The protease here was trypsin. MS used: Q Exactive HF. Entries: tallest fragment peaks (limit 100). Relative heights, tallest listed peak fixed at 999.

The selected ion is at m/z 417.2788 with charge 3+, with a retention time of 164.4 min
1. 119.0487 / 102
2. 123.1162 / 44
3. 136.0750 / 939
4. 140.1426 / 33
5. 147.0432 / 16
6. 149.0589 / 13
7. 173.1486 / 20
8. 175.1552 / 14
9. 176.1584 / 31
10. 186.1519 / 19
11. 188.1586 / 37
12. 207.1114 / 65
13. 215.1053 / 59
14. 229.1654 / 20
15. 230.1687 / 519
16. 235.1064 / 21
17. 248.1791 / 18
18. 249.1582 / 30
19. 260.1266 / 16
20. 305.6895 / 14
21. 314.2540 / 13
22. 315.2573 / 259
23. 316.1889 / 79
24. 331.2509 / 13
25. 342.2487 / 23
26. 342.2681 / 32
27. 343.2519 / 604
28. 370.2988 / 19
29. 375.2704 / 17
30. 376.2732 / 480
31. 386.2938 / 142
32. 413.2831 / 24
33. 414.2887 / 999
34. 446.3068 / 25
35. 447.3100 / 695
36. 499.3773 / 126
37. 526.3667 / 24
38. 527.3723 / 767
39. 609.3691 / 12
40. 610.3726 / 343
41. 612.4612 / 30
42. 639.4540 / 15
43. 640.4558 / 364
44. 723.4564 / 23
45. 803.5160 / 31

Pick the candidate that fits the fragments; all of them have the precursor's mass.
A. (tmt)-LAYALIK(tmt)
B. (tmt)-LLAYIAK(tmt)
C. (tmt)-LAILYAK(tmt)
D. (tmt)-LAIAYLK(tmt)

Choose C, (tmt)-LAILYAK(tmt). Count of matched b and y ions: 3 for A, 6 for B, 10 for C and 5 for D.

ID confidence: secure, 99%
Fragment annotation: 136.0750 (imm. Y), 207.1114 (internal-YA-CO), 230.1687 (intact tag), 235.1064 (internal-YA), 305.6895 (y3++), 315.2573 (a1), 343.2519 (b1), 376.2732 (y1), 386.2938 (a2), 414.2887 (b2), 447.3100 (y2), 499.3773 (a3), 527.3723 (b3), 610.3726 (y3), 612.4612 (a4), 640.4558 (b4), 723.4564 (y4), 803.5160 (b5)